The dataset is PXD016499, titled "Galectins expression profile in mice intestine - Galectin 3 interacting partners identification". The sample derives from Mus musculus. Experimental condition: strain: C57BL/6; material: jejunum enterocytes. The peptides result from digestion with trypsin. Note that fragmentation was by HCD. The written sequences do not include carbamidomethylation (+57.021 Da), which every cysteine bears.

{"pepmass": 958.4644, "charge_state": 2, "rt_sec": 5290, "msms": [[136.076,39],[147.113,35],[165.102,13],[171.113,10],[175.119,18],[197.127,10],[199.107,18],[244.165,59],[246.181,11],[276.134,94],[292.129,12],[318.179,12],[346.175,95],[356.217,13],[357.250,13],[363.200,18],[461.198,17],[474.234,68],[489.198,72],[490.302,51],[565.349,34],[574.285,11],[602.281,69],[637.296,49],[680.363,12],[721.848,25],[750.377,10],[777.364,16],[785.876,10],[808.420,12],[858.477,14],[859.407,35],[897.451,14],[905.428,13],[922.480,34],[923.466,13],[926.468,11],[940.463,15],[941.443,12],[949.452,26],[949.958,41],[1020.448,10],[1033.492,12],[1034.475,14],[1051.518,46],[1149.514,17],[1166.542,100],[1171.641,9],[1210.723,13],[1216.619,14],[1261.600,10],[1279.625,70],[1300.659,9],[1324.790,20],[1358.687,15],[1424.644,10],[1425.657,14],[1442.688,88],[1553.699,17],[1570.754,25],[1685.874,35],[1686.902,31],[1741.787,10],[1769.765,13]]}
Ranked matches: {"(fo)-AVFQYIDENQDRYVK": "90%"}
Modifications: formylation on the N-terminus
Molecular formula: C86H126N22O28
Error: +1.6 ppm
Backbone bonds with an ion: 10 of 14
Protein match: Cytosolic non-specific dipeptidase (Cndp2, Q9D1A2)
Position in protein: 6-20
Protein's organism: Mus musculus
Explained peaks: 136.08 -> Y immonium | 147.11 -> y1 | 171.11 -> a2 | 199.11 -> b2 | 246.18 -> y2 | 276.13 -> FQ internal | 292.13 -> QY internal | 318.18 -> a3 | 346.18 -> b3 | 474.23 -> b4 | 565.35 -> y4 | 637.30 -> b5 | 721.85 -> y11++ | 750.38 -> b6 | 777.36 -> y12-NH3++ | 785.88 -> y12++ | 859.41 -> y13++ | 922.48 -> y7 | 949.45 -> precursor-H2O++ | 949.96 -> precursor-H2O++ 13C | 1051.52 -> y8 | 1149.51 -> y9-NH3 | 1166.54 -> y9 | 1279.63 -> y10 | 1425.66 -> y11-NH3 | 1442.69 -> y11 | 1570.75 -> y12